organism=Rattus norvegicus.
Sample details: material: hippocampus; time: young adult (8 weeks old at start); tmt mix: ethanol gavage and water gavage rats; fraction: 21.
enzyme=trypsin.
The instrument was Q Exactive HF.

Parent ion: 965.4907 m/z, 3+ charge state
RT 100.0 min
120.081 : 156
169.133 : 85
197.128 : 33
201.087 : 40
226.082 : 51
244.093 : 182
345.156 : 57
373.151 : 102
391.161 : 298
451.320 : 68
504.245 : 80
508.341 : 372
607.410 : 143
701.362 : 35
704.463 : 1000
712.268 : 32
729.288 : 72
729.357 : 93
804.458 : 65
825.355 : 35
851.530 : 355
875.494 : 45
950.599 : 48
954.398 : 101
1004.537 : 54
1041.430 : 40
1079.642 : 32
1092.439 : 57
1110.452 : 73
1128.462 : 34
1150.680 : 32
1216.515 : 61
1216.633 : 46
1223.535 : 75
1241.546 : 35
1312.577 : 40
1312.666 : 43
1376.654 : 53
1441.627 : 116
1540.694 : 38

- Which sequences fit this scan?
  * ENFLPGAPDNC[+57.0215]LESSLAEVFPVGK[+304.2071] (confidence 99%)

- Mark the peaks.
  120.08 → immonium F
169.13 → internal PV-CO
197.13 → internal PV
201.09 → internal AE
226.08 → b2-H2O
244.09 → b2
373.15 → b3-H2O
391.16 → b3
451.32 → y1
504.25 → b4
508.34 → y2
607.41 → y3
701.36 → a7
704.46 → y4
729.29 → internal PDNC[+57.0215]LE
729.36 → b7
851.53 → y5
950.60 → y6
1079.64 → y7
1150.68 → y8

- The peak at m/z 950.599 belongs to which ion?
  At m/z 950.599: y6, corresponding to the last 6 residues (VFPVGK), charge 1+.

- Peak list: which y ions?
  y1, y2, y3, y4, y5, y6, y7 and y8.